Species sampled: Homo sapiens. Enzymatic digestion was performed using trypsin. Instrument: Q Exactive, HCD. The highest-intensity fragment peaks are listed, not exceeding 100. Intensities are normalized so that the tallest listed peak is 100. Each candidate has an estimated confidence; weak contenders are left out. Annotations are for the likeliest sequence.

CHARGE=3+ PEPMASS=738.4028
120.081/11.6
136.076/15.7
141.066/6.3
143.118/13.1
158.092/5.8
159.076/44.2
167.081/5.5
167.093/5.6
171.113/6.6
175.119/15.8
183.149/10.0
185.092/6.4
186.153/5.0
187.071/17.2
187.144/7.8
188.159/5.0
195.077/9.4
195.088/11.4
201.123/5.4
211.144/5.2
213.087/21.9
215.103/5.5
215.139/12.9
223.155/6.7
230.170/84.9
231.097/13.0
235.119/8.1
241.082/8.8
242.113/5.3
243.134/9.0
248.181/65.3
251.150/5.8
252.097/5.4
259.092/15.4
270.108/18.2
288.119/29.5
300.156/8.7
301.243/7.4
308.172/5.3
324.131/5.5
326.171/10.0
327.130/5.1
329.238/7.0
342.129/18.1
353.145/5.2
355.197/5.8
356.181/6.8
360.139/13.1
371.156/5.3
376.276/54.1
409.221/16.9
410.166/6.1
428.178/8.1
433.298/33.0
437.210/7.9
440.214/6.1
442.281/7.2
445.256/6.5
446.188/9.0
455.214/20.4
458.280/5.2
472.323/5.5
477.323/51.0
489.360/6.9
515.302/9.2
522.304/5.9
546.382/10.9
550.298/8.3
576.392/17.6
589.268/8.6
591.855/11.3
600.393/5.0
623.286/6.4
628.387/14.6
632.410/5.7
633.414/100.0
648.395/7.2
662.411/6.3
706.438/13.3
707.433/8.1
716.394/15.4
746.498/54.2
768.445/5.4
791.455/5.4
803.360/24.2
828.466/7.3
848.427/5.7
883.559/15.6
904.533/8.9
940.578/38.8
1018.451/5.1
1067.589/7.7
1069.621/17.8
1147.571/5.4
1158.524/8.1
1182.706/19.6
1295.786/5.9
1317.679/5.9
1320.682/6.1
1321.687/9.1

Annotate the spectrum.
376.276 y1; 477.323 y2; 576.392 y3; 633.414 y4; 746.498 y5; 883.559 y6; 442.281 y6++; 940.578 y7; 1069.621 y8; 1182.706 y9; 591.855 y9++; 1295.786 y10; 648.395 y10++; 159.076 b2; 288.119 b3; 446.188 b5; 141.066 b2-H2O; 270.108 b3-H2O; 371.156 b4-H2O; 428.178 b5-H2O; 300.156 int. GIE; 308.172 int. GHL; 324.131 int. EGH; 342.129 int. EET-H2O; 360.139 int. EET; 230.170 intact tag

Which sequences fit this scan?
{"TGETGIEETILEGHLGVTK[+229.1629]": "99%"}

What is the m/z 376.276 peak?
m/z 376.276 corresponds to y1, i.e. the last residue (K), charge 1+.

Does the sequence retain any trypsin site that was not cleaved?
Count: 0.

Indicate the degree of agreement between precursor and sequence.
Theory gives m/z 738.4003; the error is then +3.4 ppm.

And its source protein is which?
Ubiquitin carboxyl-terminal hydrolase 9X (USP9X, Q93008), residues 1417 to 1435.